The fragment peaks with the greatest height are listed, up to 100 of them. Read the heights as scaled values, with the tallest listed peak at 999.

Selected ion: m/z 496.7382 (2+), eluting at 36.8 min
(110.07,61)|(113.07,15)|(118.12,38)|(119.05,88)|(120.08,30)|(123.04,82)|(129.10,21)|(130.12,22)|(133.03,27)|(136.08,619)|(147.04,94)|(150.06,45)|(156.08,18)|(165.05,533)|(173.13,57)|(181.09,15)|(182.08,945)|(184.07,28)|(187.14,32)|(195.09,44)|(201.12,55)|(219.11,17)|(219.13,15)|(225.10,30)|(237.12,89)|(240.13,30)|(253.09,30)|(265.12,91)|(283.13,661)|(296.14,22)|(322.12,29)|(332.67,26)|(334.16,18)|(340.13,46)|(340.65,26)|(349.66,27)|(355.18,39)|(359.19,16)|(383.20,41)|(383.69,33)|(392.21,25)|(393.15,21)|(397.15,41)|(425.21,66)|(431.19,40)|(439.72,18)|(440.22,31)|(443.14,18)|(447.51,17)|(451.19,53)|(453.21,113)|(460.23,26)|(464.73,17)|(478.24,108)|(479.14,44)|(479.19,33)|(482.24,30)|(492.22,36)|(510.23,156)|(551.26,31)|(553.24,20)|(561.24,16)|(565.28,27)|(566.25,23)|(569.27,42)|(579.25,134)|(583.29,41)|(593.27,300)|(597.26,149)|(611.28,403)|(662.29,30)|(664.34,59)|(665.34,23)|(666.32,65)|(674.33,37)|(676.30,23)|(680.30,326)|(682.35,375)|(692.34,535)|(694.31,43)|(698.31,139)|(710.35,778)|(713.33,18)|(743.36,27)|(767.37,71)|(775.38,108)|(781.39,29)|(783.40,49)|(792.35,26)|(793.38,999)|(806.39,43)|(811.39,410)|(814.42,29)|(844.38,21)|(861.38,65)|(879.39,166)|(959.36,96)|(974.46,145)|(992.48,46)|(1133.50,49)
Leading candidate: ISDHGTVTY
How sure: 0.99
PTMs: none
Matched intensity: 67%
From protein: Lysosome-associated membrane glycoprotein 2 (LAMP2, P13473)
Position in protein: 66-74
Species: Homo sapiens
Ions assigned: 182.08 [y1], 283.13 [y2], 792.35 [y7], 879.39 [y8], 201.12 [b2], 453.21 [b4], 510.23 [b5], 611.28 [b6], 710.35 [b7], 811.39 [b8], 265.12 [y2-H2O], 861.38 [y8-H2O], 431.19 [y8-H2O(2+)], 492.22 [b5-H2O], 593.27 [b6-H2O], 692.34 [b7-H2O], 793.38 [b8-H2O], 173.13 [a2], 425.21 [a4], 482.24 [a5], 583.29 [a6], 682.35 [a7], 783.40 [a8], 992.48 [parent], 195.09 [HG internal], 225.10 [DH-CO internal], 253.09 [DH internal], 296.14 [HGT internal], 322.12 [SDH-H2O internal], 340.13 [SDH internal], 359.19 [GTVT internal], 397.15 [SDHG internal], 110.07 [imm. H], 136.08 [imm. Y]

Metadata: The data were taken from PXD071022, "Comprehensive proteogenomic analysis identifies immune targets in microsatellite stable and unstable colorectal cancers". The sample was sourced from Homo sapiens. Recorded for this sample: material: primary tumor tissue (rectum); clinical group: rectum adenocarcinoma; extract: HLA class I peptides (W6/32 immunoprecipitation). The peptides under study were measured in the absence of a protease digestion step. MS/MS acquired on Orbitrap Ascend.